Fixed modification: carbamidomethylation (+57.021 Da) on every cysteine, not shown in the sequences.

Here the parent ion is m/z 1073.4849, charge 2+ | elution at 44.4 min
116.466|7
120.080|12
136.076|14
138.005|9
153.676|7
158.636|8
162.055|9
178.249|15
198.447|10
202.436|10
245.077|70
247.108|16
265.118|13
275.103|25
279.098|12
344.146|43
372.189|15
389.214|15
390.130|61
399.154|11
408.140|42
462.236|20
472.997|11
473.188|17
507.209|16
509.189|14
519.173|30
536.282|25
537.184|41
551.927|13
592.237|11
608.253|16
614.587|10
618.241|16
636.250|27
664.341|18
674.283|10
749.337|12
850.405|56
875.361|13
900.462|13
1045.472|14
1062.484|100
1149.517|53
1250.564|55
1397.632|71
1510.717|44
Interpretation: EYDEVIFTSPDGEQFNQK
Probability correct: 99%
Mods: none
Molecular formula: C95H136N22O35
Precursor mass error: +0.7 ppm
Share of listed intensity explained: 80%
Source protein: tRNA (guanine-N(1)-)-methyltransferase (trmD, A0A2A6EBK4)
Species: Prevotella intermedia
Precursor neutral mass: 2144.955 Da
What each peak is:
389.21: y3
536.28: y4
664.34: y5
850.41: y7
1062.48: y9
1149.52: y10
1250.56: y11
1397.63: y12
1510.72: y13
408.14: b3
537.18: b4
636.25: b5
749.34: b6
372.19: y3-NH3
275.10: b2-H2O
390.13: b3-H2O
519.17: b4-H2O
618.24: b5-H2O
265.12: a2
509.19: a4
608.25: a5
245.08: int(DE)
279.10: int(YD)
344.15: int(DEV)
507.21: int(YDEV)
120.08: F immonium
136.08: Y immonium

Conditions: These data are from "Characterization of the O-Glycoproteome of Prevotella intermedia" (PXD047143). Taxonomy: Prevotella intermedia ATCC 25611 = DSM 20706. The sample: strain: ATCC 25611. The proteins were cleaved with trypsin. The mass spectrometer was Orbitrap Fusion Lumos.